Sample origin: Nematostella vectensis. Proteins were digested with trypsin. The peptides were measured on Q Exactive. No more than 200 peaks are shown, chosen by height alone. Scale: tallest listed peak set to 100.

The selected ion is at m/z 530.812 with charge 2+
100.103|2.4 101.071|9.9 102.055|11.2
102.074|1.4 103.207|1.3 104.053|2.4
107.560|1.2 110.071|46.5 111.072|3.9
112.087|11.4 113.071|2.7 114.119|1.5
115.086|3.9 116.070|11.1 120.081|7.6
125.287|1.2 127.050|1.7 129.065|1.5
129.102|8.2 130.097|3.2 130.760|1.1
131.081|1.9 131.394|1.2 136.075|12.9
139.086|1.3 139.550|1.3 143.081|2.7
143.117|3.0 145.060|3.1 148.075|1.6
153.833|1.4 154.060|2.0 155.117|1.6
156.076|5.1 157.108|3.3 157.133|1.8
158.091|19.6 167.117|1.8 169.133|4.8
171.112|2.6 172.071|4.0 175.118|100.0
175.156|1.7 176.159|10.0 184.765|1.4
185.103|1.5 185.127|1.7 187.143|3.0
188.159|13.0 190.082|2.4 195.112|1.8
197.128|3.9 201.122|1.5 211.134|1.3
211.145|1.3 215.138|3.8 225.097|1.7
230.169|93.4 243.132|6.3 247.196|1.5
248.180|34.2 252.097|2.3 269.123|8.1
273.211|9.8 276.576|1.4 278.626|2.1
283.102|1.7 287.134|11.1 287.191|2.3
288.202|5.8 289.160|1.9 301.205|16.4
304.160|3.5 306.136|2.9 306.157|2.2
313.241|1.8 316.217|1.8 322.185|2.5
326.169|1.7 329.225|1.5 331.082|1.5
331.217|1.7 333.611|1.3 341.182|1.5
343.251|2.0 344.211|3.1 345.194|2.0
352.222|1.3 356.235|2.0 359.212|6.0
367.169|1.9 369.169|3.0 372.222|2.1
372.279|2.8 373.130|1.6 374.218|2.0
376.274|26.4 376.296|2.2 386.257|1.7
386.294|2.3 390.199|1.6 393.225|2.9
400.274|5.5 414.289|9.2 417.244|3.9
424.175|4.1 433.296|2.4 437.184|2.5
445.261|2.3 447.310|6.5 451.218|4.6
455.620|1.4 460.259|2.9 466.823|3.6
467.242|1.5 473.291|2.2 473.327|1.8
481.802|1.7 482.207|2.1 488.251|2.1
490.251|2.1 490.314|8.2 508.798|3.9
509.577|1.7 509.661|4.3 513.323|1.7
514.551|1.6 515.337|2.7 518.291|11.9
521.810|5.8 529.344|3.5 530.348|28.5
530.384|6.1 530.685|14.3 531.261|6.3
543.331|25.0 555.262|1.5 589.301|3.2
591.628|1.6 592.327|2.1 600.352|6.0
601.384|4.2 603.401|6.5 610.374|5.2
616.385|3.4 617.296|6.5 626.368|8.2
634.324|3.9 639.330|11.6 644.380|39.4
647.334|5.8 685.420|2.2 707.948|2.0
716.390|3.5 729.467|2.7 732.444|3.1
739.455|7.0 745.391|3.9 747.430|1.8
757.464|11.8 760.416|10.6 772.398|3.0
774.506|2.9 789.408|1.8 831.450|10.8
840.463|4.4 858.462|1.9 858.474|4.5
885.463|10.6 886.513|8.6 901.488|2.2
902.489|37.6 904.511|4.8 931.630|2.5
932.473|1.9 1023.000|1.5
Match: (tmt)-ALETIER [firm, 99%]
PTMs: a TMT 6/10/11-plex tag on the N-terminus
Calculated mass: 1059.6127 Da
Share of listed intensity explained: 40%
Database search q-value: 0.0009
Neutral mass: 1059.609 Da
Order taken from the database: none
Peak annotations: 175.118 -> y1 +R, 304.160 -> y2 +E, 417.244 -> y3 +I, 518.291 -> y4 +T, 647.334 -> y5 +E, 760.416 -> y6 +L, 301.205 -> b1 +(tmt)-A, 414.289 -> b2 +L, 543.331 -> b3 +E, 644.380 -> b4 +T, 757.464 -> b5 +I, 886.513 -> b6 +E, 157.108 -> y1-H2O, 158.091 -> y1-NH3, 287.134 -> y2-NH3, 626.368 -> b4-H2O, 739.455 -> b5-H2O, 273.211 -> a1, 386.294 -> a2, 515.337 -> a3, 616.385 -> a4, 729.467 -> a5, 521.810 -> precursor-H2O++, 102.055 -> imm. E, 112.087 -> imm. R-NH3, 230.169 -> intact tag